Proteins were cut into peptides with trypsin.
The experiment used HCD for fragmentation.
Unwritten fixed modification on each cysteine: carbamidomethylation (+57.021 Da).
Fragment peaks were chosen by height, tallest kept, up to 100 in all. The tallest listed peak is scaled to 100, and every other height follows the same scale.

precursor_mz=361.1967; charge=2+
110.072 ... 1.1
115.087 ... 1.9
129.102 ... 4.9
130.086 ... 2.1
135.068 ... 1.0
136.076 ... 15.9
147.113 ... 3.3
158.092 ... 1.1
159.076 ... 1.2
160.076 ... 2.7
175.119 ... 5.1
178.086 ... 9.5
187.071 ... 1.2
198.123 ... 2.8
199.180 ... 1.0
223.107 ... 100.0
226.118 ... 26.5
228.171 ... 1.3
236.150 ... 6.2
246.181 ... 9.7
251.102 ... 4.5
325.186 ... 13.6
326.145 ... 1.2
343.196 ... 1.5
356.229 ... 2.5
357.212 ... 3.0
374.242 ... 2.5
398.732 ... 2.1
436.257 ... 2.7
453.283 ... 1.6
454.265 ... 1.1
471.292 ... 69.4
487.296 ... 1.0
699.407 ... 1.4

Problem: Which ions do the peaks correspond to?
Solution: y1 147.113 | y2 246.181 | y3 374.242 | y4 471.292 | y4^2 236.150 | b2 251.102 | y1-18 129.102 | y1-17 130.086 | y2-18 228.171 | y3-18 356.229 | y3-17 357.212 | y4-18 453.283 | y4-17 454.265 | a2 223.107 | internal-PQ-28 198.123 | internal-PQ 226.118 | internal-PQV 325.186 | imm Y 136.076

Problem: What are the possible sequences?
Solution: SYPQVK
Conf.: fairly confident
Competing matches: n/a

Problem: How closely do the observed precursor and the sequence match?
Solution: That is an error of -2.5 ppm, since the calculated m/z is 361.1976.

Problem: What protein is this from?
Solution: Nuclear factor NF-kappa-B p105 subunit (NFKB1, P19838), residues 80 to 85.